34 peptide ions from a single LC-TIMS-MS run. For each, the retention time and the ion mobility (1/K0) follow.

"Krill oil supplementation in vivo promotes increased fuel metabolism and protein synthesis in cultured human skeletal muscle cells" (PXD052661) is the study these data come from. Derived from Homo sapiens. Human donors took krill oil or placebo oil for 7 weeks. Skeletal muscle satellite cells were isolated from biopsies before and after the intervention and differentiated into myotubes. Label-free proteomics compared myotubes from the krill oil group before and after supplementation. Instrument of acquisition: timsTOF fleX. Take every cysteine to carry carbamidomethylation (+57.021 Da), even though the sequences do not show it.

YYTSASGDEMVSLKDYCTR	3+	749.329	24.5	0.914
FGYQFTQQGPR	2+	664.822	22.2	0.858
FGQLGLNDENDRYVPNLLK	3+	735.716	37.0	0.874
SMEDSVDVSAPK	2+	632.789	17.4	0.858
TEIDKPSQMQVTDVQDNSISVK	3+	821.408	24.7	0.894
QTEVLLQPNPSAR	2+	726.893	21.1	0.917
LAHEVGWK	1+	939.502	10.7	1.266
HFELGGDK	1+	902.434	10.1	1.262
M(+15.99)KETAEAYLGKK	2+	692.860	8.3	0.917
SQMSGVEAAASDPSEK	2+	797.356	14.1	0.929
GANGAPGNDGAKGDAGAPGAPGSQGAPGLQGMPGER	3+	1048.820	20.8	0.915
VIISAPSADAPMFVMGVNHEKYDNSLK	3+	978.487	36.4	1.047
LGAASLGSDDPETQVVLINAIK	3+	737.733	43.6	0.890
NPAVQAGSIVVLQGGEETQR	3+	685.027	28.7	0.900
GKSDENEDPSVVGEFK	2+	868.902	17.7	0.964
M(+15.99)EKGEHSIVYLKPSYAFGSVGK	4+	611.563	24.6	0.859
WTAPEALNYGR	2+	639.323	26.0	0.859
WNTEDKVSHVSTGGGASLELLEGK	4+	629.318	27.4	0.864
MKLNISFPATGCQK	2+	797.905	27.6	0.948
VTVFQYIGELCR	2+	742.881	45.4	0.906
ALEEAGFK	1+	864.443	13.9	1.236
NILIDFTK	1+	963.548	33.2	1.268
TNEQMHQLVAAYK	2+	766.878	17.0	0.921
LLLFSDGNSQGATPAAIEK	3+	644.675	35.9	0.856
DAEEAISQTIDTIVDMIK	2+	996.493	65.6	1.062
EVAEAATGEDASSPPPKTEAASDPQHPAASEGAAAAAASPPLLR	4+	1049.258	24.6	0.990
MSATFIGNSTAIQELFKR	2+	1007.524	43.3	1.143
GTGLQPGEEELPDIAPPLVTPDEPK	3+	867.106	44.7	0.882
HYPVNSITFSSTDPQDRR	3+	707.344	18.8	0.900
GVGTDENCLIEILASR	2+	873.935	45.4	1.000
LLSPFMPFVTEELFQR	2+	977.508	59.9	1.052
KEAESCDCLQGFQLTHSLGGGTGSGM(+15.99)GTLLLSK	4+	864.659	34.2	0.859
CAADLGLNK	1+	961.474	13.9	1.271
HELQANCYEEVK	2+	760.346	11.7	0.929